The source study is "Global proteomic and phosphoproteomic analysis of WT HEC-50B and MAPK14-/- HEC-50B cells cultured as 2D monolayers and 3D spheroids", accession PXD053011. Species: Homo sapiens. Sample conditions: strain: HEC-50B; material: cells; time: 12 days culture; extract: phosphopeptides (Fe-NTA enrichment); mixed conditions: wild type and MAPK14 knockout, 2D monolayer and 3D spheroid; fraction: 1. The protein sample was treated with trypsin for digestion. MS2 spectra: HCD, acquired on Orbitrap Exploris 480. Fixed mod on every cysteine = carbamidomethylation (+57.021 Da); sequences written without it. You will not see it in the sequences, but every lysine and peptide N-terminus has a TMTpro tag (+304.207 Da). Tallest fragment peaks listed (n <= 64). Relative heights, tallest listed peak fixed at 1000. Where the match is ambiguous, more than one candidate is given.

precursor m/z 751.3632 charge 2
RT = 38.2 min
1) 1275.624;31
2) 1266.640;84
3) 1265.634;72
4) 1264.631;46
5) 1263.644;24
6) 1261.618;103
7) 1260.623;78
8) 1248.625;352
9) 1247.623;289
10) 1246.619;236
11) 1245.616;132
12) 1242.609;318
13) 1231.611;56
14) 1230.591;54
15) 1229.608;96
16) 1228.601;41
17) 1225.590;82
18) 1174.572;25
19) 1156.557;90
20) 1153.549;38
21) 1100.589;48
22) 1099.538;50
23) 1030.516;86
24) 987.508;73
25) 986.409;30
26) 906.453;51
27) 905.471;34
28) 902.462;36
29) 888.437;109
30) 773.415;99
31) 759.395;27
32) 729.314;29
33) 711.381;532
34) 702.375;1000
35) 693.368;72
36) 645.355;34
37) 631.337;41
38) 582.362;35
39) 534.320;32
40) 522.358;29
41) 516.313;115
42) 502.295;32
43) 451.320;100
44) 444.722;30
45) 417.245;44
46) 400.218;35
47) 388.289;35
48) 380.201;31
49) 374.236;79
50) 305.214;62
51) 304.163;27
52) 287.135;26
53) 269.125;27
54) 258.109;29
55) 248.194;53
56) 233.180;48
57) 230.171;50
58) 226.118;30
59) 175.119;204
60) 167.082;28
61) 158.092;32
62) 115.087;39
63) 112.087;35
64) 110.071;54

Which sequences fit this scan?
S(+79.97)QEQEVLER
Assignment confidence: 0.99

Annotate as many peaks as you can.
y1 = 175.12; y2 = 304.16; y3 = 417.25; y4 = 516.31; y5 = 645.36; y6 = 773.42; y7 = 902.46; y8 = 1030.52; b3 = 729.31; b5 = 986.41; y1-NH3 = 158.09; y2-NH3 = 287.14; y3-NH3 = 400.22; b2-H3PO4 = 502.30; b3-H3PO4 = 631.34; b4-H3PO4 = 759.40; b5-H3PO4 = 888.44; b6-H3PO4 = 987.51; b7-H3PO4 = 1100.59; prec-H3PO4^2+ = 702.38; imm R-NH3 = 112.09; tag ion = 305.21

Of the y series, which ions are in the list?
y1, y2, y3, y4, y5, y6, y7 and y8.

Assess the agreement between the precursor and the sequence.
Error -1.8 ppm vs. calculated m/z 751.3646.